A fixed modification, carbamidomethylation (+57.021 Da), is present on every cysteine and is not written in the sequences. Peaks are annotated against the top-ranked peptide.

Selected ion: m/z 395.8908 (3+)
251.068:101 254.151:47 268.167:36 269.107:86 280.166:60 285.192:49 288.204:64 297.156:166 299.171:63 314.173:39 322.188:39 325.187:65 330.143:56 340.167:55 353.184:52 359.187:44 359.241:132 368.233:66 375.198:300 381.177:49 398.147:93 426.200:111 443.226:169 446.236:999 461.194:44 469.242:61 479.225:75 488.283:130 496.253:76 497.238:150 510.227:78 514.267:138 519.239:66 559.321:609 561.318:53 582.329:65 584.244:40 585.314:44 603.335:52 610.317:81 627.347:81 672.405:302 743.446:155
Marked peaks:
375.20	y3
446.24	y4
559.32	y5
280.17	y5(2+)
672.41	y6
743.45	y7
330.14	b4
443.23	b5
514.27	b6
627.35	b7
426.20	b5-NH3
496.25	b6-H2O
497.24	b6-NH3
610.32	b7-NH3
299.17	internal-ANL
314.17	internal-LAE
Likeliest peptide: GSANLALLAEAR
Confidence: 0.99
Also possible: none
Molecular formula: C50H88N16O17
Monoisotopic mass: 1184.6513 Da
Matched intensity: 65%
Cleavages seen: 6 of 11
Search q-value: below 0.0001
Protein match: Ribosomal protein S1 family protein (MXAN_3559, Q1D6H1)
Species: Myxococcus xanthus

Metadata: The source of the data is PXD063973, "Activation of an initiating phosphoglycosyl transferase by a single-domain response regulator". The sample under study is from Myxococcus xanthus DK 1622. Sample details: strain: DK1622 background; material: cells. Digestion enzyme: trypsin. Instrument and fragmentation method: Orbitrap Exploris 480, HCD.